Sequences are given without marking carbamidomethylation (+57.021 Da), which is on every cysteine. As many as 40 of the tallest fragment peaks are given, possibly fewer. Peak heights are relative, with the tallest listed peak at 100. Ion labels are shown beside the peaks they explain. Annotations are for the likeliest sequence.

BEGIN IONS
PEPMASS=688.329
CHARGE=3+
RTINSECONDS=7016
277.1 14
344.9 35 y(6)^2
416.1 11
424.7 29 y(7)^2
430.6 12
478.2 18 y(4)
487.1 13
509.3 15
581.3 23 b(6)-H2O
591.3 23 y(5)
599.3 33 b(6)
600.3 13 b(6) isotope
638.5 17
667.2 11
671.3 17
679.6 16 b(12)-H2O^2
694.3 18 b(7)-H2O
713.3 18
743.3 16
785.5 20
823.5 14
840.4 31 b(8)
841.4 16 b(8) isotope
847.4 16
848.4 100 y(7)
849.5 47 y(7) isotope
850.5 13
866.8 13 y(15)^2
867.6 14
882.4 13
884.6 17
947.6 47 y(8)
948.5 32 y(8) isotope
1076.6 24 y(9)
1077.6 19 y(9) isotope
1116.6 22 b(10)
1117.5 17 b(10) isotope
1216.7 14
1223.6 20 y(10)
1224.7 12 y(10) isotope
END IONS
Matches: {"EDSPGLLQFEVCPLSESR": "almost certain, 99%"}
Molecular formula: C88H139N23O32S
Bonds covered: 9 of 17
Residues the ladder does not order: E1-S3, P4-L6, L7-Q8, S15-R18

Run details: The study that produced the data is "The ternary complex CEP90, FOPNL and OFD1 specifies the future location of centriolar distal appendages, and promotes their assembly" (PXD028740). The material is from Homo sapiens. Conditions of this sample: strain: HEK293 Flp-In T-REx; material: centrosome-nucleus complexes; extract: streptavidin pull-down (BioID). Peptides were generated by digestion with trypsin. Acquisition details: instrument Orbitrap Fusion, fragmentation CID. MS2 resolution: low (0.5 m/z tolerance).